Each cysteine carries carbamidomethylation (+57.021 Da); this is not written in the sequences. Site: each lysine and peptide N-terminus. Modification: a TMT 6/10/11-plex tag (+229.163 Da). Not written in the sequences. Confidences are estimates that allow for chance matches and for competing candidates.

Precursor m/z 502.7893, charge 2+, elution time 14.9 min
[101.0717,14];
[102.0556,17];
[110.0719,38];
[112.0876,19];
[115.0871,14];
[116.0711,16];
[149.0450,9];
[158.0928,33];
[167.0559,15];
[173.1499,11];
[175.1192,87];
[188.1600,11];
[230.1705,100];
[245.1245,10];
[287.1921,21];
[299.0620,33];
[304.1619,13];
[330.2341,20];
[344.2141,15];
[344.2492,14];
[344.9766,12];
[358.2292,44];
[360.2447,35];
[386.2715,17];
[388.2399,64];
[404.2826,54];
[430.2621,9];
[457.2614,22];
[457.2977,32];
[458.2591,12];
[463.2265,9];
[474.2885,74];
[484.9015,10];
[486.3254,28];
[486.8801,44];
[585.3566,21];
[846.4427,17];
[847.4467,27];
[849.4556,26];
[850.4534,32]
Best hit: QVQTGSR
Confidence in the match: 95%
Modified residues: only the fixed ones
Monoisotopic mass: 1003.5613 Da
Precursor mass error: +2.7 ppm
Intensity explained: 35%
Protein match: Uncharacterized protein C4orf54 homolog (E0CYV9)
Position in protein: 728-734
Species: Mus musculus
Order not shown by the fragments: T4-S6
Peaks accounted for: 175.12: y1, 358.23: b1, 457.30: b2, 585.36: b3, 158.09: y1-NH3, 245.12: y2-NH3, 330.23: a1, 101.07: immonium Q, 112.09: immonium R-NH3, 230.17: intact tag

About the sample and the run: Source species: Mus musculus. Recorded for this sample: material: skeletal muscle. Proteolysis: trypsin. Note that the instrument was Q Exactive HF.